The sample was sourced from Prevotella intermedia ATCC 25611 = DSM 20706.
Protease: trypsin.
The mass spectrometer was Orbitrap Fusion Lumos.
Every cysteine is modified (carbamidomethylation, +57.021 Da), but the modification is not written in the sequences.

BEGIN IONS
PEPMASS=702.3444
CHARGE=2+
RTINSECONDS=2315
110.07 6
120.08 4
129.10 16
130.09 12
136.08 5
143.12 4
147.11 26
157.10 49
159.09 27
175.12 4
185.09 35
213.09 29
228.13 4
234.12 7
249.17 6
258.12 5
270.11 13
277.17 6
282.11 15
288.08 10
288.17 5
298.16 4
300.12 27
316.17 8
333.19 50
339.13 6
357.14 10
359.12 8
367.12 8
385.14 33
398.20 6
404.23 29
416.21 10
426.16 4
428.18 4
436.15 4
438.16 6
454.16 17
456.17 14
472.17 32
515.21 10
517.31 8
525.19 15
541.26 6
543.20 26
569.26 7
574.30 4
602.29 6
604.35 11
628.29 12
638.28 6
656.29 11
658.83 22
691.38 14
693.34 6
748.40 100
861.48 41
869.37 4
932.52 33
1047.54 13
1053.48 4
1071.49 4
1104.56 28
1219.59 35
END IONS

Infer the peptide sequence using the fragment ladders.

Charge 2+ and m/z 702.3444 put the neutral mass of the precursor at 1402.674 Da.

y ions in order from the C-terminus, measured from water plus a proton (19.018):
y1 147.11: +128.09 = K
y2 333.19: +186.08 = W
y3 404.23: +71.04 = A
y4 517.31: +113.08 = L/I
y5 604.35: +87.04 = S
y6 691.38: +87.03 = S
y7 748.40: +57.02 = G
y8 861.48: +113.08 = L/I
y9 932.52: +71.04 = A
y10 1047.54: +115.02 = D
y11 1104.56: +57.02 = G
y12 1219.59: +115.03 = D
Spacing between the final y ion and MH+: 184.09 = a gap that may be P + S (this step gives no order)

b ladder, starting at 1.007 for a proton, read from the N-terminus:
b2 185.09: +184.08 = a gap that may be P + S (this step gives no order)
b3 300.12: +115.03 = D
b4 357.14: +57.02 = G
b5 472.17: +115.03 = D
b6 543.20: +71.03 = A
b7 656.29: +113.09 = L/I
b(n) 1071.49: +415.20 = an unassigned stretch
Final b -> MH+ less water: 314.18 = a gap that may be K + W (this step gives no order)

Result: <184.08>DGDALGSSLAWK, incomplete where a mass is shown. L is written for L/I.

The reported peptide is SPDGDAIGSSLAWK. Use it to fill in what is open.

184.08 = SP (calculated 184.085)
The whole peptide comes to 1402.673 Da, against 1402.674 measured.

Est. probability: 0.99
Interpreted peaks:
129.10,y1-H2O
130.09,y1-NH3
147.11,y1
157.10,a2
159.09,Imm-W
185.09,b2
213.09,internal PD
258.12,internal AW
270.11,internal PDG
282.11,b3-H2O
288.08,internal DGD
300.12,b3
316.17,y2-NH3
333.19,y2
339.13,b4-H2O
357.14,b4
359.12,internal DGDA
385.14,internal PDGD
404.23,y3
454.16,b5-H2O
456.17,internal PDGDA
472.17,b5
515.21,a6
517.31,y4
525.19,b6-H2O
543.20,b6
569.26,internal PDGDAI
604.35,y5
628.29,a7
638.28,b7-H2O
656.29,b7
658.83,y13++
691.38,y6
693.34,precursor-H2O++
748.40,y7
861.48,y8
869.37,b10-H2O
932.52,y9
1047.54,y10
1053.48,b12-H2O
1071.49,b12
1104.56,y11
1219.59,y12